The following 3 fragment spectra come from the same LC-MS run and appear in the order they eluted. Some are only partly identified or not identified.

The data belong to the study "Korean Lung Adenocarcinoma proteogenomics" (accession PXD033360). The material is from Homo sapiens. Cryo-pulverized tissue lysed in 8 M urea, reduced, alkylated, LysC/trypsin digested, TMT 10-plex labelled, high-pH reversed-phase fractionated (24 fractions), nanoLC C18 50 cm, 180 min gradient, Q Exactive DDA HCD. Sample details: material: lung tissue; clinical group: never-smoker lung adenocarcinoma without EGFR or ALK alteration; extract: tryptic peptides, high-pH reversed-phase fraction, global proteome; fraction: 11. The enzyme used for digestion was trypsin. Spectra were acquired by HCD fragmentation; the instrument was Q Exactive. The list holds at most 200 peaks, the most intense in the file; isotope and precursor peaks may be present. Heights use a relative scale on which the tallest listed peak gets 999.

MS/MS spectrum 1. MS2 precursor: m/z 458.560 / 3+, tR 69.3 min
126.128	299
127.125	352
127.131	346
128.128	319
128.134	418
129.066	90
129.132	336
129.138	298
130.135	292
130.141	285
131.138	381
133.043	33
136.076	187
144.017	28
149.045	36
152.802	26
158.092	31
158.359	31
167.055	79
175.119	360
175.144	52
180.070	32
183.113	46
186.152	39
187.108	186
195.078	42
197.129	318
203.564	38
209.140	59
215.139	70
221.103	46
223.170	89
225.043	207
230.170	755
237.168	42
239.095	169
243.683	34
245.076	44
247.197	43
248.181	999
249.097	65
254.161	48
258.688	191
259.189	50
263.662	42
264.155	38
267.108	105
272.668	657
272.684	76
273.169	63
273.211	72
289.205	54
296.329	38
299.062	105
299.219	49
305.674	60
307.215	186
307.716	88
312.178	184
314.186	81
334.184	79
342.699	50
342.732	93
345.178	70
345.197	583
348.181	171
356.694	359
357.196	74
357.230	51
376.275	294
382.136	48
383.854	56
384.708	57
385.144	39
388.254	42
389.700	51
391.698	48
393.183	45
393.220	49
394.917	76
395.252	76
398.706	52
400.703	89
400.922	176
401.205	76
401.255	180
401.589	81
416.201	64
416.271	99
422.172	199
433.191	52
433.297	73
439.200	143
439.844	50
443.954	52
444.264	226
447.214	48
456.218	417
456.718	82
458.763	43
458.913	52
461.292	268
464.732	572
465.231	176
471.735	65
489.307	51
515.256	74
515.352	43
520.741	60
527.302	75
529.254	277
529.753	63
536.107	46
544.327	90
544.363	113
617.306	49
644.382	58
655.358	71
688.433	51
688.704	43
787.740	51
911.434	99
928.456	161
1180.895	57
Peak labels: none
Best hit: none found

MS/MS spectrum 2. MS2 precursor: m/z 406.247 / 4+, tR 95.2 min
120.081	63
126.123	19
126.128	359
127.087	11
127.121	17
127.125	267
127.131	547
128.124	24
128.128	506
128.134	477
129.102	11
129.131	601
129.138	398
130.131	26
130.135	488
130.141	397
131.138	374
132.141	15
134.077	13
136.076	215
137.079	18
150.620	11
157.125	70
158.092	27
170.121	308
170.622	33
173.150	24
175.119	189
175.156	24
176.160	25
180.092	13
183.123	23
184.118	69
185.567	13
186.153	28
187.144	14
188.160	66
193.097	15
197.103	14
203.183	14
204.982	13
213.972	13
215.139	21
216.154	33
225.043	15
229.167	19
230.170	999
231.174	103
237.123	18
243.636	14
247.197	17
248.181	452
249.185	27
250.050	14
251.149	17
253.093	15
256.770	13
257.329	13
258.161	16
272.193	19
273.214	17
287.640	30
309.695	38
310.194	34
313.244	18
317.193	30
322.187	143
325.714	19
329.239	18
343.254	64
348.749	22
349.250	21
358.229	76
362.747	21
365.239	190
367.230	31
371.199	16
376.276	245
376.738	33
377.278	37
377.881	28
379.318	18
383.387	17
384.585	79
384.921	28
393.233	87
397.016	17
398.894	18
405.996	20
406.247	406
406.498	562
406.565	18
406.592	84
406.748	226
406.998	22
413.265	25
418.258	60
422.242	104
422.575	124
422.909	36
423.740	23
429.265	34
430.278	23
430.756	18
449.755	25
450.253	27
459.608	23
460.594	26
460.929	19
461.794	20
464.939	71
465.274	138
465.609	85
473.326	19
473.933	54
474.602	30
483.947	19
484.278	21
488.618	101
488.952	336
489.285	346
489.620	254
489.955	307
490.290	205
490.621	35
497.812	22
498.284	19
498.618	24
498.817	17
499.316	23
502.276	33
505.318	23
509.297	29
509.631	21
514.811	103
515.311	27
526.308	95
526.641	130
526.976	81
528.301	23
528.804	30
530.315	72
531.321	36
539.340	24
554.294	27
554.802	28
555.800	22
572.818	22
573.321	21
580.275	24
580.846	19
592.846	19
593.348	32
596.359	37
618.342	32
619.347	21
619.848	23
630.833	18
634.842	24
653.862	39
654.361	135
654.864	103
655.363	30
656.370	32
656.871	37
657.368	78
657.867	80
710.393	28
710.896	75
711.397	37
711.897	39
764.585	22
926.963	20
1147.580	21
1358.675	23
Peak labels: none
Best hit: unknown

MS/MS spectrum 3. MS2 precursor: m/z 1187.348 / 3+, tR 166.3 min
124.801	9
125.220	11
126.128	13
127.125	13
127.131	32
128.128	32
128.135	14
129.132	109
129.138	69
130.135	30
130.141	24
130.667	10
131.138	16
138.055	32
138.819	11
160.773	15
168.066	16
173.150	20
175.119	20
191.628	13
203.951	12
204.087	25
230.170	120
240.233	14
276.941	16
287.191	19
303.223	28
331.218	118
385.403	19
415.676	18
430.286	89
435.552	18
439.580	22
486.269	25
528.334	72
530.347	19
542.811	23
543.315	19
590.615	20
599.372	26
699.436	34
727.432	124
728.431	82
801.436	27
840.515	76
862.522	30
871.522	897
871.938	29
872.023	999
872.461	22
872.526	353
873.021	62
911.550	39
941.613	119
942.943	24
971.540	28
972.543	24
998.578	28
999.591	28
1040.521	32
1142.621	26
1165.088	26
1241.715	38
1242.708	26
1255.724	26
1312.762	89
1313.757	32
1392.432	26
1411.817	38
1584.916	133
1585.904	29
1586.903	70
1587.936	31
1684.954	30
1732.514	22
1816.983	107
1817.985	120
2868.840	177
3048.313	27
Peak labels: none
Best hit: none found